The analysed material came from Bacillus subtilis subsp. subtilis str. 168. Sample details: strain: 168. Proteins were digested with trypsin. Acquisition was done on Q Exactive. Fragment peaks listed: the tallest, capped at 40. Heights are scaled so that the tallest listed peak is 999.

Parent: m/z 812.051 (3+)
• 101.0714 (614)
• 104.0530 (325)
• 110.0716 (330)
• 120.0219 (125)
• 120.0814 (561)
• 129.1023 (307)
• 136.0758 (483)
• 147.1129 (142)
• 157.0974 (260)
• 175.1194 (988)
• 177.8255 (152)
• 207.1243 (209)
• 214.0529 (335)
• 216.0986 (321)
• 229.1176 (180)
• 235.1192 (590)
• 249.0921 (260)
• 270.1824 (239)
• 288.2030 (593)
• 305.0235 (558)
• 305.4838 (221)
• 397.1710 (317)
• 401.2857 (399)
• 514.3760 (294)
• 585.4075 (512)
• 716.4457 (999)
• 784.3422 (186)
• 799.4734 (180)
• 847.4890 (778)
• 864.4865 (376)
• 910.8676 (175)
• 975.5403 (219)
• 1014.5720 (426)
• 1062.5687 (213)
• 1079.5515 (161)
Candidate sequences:
1) TM[+15.9949]PHPGFPTDM[+15.9949]QSQMMALLLR, probability 0.98
Modified residues: oxidation on M2 and oxidation on M11
Share of listed intensity explained: 64%
Source protein: UDP-N-acetylglucosamine 1-carboxyvinyltransferase 1 (murAA, P70965)
Taxon: Bacillus subtilis
Fragment annotation: 101.0714 (immonium Q) | 104.0530 (immonium M) | 110.0716 (immonium H) | 120.0814 (immonium F) | 175.1194 (y1+) | 207.1243 (int PH-CO) | 216.0986 (int QS) | 235.1192 (int PH) | 249.0921 (b2+) | 288.2030 (y2+) | 401.2857 (y3+) | 514.3760 (y4+) | 585.4075 (y5+) | 716.4457 (y6+) | 784.3422 (b7+) | 847.4890 (y7+) | 975.5403 (y8+) | 1062.5687 (y9+)